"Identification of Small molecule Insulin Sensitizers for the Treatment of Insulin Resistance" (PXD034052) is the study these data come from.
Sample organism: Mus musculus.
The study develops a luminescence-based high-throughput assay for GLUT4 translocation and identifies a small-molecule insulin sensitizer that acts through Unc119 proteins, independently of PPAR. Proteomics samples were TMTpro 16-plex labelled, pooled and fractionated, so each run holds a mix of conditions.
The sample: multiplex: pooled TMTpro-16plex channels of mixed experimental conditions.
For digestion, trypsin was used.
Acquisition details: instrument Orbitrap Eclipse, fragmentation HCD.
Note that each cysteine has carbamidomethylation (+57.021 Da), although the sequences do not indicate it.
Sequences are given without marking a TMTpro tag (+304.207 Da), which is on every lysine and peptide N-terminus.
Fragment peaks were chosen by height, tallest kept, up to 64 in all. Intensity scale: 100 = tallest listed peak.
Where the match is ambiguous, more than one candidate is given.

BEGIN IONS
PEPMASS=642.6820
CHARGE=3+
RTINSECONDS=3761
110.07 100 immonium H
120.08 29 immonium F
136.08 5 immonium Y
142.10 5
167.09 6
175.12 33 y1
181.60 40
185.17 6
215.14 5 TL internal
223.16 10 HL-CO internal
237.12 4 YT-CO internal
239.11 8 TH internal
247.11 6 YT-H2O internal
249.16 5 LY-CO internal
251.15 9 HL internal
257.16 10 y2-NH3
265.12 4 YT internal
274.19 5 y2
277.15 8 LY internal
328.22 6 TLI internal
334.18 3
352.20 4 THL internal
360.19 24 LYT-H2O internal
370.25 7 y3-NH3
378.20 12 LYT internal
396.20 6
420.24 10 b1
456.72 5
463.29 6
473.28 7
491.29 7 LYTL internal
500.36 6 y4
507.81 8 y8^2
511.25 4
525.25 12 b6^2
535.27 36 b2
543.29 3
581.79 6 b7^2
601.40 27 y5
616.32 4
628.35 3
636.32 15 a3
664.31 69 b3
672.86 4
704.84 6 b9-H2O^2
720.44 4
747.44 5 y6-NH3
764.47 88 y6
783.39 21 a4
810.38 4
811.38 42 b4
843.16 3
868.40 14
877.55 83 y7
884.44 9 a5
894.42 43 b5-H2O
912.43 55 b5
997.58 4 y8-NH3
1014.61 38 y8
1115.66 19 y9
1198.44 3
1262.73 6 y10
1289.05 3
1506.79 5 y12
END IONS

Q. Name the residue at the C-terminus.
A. Arginine [R].

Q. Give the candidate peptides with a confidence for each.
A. DDEFTHLYTLIVR 99%

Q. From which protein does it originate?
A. Calreticulin (Calr, P14211), residues 165 to 177.

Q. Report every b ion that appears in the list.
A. b1, b2, b3, b4, b5, b6 and b7.